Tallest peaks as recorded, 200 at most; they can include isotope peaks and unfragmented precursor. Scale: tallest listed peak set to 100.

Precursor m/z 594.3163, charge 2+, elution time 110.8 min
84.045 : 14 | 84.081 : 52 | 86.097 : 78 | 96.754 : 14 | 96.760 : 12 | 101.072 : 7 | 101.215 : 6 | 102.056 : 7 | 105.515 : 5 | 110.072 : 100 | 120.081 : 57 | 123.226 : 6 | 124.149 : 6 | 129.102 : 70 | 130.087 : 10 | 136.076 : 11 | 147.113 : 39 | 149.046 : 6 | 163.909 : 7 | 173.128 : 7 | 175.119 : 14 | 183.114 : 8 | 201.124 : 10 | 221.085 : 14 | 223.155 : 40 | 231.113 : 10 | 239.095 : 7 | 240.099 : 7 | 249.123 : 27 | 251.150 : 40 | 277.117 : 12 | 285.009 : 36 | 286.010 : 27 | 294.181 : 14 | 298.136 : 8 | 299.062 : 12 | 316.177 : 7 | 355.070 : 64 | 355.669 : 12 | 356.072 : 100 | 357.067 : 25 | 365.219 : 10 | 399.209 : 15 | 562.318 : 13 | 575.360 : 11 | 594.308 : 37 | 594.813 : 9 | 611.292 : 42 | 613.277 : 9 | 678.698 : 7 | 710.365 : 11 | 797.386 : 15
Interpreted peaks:
84.045 immonium Q-NH3
84.081 immonium K-NH3
86.097 immonium L/I
101.072 immonium Q
110.072 immonium H
120.081 immonium F
129.102 y1-H2O
130.087 y1-NH3
147.113 y1
223.155 a2
251.150 b2
294.181 y2
298.136 b5-H2O++
355.669 b6++
365.219 y3
562.318 precursor-CH4SO++
575.360 y5
613.277 b5
Candidates:
#1 HLM[+15.9949]SQPLAFK (prob. 99%)
Formula: C54H86N14O14S
Calculated mass: 1186.6169 Da
Bonds covered: 6 of 9
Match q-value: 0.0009

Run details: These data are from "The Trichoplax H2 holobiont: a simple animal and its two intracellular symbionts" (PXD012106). The biological source of the sample is Trichoplax sp. H2. Proteolytic enzyme: trypsin. Recorded with HCD fragmentation (instrument: Q Exactive).